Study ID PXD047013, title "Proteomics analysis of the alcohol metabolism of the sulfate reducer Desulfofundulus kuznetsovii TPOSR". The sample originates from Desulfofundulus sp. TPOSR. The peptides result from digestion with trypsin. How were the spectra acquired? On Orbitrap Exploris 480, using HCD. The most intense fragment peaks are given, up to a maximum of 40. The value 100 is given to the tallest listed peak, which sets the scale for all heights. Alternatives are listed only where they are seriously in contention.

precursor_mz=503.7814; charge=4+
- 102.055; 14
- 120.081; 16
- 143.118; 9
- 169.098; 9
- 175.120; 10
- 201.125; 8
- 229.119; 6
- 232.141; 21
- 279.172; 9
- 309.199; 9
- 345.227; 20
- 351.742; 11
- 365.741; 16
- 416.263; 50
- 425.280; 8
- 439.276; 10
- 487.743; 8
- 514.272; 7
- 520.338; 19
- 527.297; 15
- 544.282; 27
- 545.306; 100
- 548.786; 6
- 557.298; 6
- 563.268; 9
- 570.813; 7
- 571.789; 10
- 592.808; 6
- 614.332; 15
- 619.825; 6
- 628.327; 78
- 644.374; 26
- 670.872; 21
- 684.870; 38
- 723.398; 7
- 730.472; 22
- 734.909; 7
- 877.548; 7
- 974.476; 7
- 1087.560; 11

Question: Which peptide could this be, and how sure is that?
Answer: GYRGEKPADLPALVEAIGR
P(correct): 99%
Other possibilities: none

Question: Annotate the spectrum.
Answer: {"102.055": "imm E", "169.098": "int. PA", "175.120": "y1", "201.125": "int. DL-CO", "229.119": "int. DL", "232.141": "y2", "345.227": "y3", "416.263": "y4", "487.743": "b9²⁺", "527.297": "y5-H2O", "544.282": "b10²⁺", "545.306": "y5", "592.808": "b11²⁺", "628.327": "b12²⁺", "644.374": "y6", "684.870": "b13²⁺", "974.476": "b9", "1087.560": "b10"}